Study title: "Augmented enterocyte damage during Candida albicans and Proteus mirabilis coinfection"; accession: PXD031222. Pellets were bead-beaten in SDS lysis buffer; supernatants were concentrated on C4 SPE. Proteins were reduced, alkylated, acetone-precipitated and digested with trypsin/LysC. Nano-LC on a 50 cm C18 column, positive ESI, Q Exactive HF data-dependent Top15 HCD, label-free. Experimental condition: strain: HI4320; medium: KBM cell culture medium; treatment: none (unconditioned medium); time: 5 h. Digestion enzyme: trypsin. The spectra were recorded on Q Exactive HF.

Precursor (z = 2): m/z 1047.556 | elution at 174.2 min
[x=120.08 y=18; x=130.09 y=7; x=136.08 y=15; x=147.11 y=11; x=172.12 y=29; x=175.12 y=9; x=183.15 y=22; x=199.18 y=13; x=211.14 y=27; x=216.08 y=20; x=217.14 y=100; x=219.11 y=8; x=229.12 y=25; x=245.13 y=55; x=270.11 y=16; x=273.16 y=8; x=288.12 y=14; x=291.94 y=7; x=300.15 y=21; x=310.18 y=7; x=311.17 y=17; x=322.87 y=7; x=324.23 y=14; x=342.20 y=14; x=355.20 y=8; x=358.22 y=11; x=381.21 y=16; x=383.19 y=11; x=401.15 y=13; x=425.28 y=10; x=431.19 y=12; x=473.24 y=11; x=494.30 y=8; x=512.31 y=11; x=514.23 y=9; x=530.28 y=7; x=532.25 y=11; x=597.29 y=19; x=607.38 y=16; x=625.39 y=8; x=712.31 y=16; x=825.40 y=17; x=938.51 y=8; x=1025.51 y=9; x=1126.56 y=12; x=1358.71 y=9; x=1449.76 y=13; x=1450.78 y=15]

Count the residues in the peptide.
19 residues in total.

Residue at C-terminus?
K = lysine.

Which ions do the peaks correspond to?
147.11 = y1, 310.18 = y2, 381.21 = y3, 597.29 = y5, 712.31 = y6, 825.40 = y7, 1025.51 = y9, 1126.56 = y10, 1449.76 = y13, 245.13 = b2, 358.22 = b3, 473.24 = b4, 130.09 = y1-NH3, 217.14 = a2, 183.15 = int(PI-CO), 211.14 = int(PI), 229.12 = int(LD), 270.11 = int(DAT-H2O), 288.12 = int(DAT), 300.15 = int(LDA), 324.23 = int(PII), 342.20 = int(ILD), 425.28 = int(TPII), 512.31 = int(PIITS), 625.39 = int(PIITSL), 136.08 = immonium Y

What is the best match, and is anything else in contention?
- MILDATPIITSLLDTDAYK: very strong

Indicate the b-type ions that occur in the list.
b2, b3 and b4.